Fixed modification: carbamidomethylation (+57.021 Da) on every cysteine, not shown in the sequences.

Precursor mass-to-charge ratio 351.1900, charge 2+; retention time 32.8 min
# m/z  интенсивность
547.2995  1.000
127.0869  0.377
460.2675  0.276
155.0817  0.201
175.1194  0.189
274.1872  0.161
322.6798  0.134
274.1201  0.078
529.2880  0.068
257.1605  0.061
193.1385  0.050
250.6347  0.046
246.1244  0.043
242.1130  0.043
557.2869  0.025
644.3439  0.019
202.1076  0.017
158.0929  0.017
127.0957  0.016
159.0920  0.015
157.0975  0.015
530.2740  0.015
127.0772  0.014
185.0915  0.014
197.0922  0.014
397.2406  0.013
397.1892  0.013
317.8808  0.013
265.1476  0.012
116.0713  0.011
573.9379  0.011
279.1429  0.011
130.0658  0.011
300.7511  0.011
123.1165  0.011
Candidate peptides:
#1 GPSWVR [0.99]
Chemical formula: C32H48N10O8
Theoretical neutral mass: 700.3657 Da
Matched intensity: 90%
Identified fragments: a(2) 127.0869 | b(2) 155.0817 | PS-CO internal 157.0975 | y(1)-NH3 158.0929 | imm. W 159.0920 | y(1) 175.1194 | PS internal 185.0915 | b(3) 242.1130 | SW-CO internal 246.1244 | y(2)-NH3 257.1605 | y(4)-H2O^2 265.1476 | SW internal 274.1201 | y(2) 274.1872 | y(5)^2 322.6798 | y(3) 460.2675 | y(4)-H2O 529.2880 | y(4)-NH3 530.2740 | y(4) 547.2995

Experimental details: Organism: Homo sapiens. Enzyme: trypsin. These are HCD spectra.